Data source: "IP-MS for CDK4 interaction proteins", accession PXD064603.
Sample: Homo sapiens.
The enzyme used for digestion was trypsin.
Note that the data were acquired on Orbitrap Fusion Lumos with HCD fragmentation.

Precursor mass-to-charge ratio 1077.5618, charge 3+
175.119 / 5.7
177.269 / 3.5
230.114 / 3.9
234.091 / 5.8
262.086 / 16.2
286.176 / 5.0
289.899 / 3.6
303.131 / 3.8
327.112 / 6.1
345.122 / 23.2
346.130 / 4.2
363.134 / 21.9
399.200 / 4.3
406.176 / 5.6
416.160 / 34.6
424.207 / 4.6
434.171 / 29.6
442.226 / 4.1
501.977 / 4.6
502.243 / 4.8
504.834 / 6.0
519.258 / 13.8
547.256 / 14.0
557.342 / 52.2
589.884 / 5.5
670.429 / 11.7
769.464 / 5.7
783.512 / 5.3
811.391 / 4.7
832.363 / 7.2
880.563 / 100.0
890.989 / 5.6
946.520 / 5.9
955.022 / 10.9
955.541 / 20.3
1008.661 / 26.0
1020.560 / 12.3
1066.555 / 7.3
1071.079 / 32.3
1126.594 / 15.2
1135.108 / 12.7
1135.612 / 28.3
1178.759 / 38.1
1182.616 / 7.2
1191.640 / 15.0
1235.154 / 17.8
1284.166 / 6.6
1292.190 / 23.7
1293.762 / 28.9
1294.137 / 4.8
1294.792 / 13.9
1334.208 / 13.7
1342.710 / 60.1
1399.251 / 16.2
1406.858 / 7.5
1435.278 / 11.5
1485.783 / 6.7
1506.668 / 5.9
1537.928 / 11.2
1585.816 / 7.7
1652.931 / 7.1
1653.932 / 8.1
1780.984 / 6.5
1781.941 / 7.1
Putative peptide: C(+71.04)STAITNSLQTMQQDMIDGLKPLLPVSVR
Certainty: 75%
Neutral mass: 3229.664 Da
Peak assignments:
175.119 → y1+
557.342 → y5+
670.429 → y6+
783.512 → y7+
880.563 → y8+
1008.661 → y9+
504.834 → y9++
1178.759 → y11+
589.884 → y11++
1406.858 → y13+
1537.928 → y14+
769.464 → y14++
1652.931 → y15+
1780.984 → y16+
890.989 → y16++
955.022 → y17++
1020.560 → y18++
1071.079 → y19++
1135.108 → y20++
1191.640 → y21++
1235.154 → y22++
1292.190 → y23++
1342.710 → y24++
1399.251 → y25++
262.086 → b2+
363.134 → b3+
434.171 → b4+
547.256 → b5+
946.520 → y17-NH3++
1126.594 → y20-NH3++
1334.208 → y24-NH3++
345.122 → b3-H2O+
416.160 → b4-H2O+
832.363 → b8-NH3+
234.091 → a2+
406.176 → a4+
519.258 → a5+
230.114 → int. QT
286.176 → int. TAI
303.131 → int. TNS
1135.612 → y20++ iso1
1653.932 → y15+ iso1